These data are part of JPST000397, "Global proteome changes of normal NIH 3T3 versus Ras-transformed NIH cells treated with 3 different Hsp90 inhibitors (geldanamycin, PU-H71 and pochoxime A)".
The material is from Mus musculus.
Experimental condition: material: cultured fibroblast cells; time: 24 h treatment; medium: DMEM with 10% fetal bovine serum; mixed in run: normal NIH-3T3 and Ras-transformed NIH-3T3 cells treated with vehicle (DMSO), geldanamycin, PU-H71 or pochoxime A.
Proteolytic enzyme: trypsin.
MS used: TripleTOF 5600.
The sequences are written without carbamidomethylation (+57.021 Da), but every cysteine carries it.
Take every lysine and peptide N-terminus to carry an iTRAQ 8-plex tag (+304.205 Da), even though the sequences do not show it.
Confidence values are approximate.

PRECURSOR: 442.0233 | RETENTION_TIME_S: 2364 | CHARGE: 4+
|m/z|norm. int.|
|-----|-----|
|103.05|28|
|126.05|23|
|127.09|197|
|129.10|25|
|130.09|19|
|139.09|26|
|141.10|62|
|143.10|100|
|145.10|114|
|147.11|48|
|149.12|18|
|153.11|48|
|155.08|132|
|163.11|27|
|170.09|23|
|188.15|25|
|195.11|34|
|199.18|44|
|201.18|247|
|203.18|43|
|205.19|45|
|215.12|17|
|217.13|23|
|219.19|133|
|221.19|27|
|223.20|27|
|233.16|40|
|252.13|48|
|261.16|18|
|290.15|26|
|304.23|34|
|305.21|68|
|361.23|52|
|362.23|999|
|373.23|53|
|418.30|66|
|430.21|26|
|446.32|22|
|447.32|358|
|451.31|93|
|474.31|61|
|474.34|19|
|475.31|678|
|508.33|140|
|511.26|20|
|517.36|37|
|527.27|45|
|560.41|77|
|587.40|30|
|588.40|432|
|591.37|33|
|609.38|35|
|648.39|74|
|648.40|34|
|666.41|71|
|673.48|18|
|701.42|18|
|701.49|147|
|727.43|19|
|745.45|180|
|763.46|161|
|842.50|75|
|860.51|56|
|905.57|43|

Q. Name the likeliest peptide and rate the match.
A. {"GILLFGPPGTGK": "very strong, 99%"}

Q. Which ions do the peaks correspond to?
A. int(GP-CO) = 127.09, int(GP) = 155.08, int(PP) = 195.11, int(LF-CO) = 233.16, int(GPP) = 252.13, int(LF) = 261.16, whole tag = 305.21, b1 = 362.23, y5-H2O^2 = 373.23, a2 = 447.32, y1 = 451.31, b2 = 475.31, y2 = 508.33, a3 = 560.41, b3 = 588.40, y3-H2O = 591.37, y3 = 609.38, y4-H2O = 648.40, y4 = 666.41, a4 = 673.48, b4 = 701.49, y5-H2O = 745.45, y5 = 763.46, y6-H2O = 842.50, y6 = 860.51, b6 = 905.57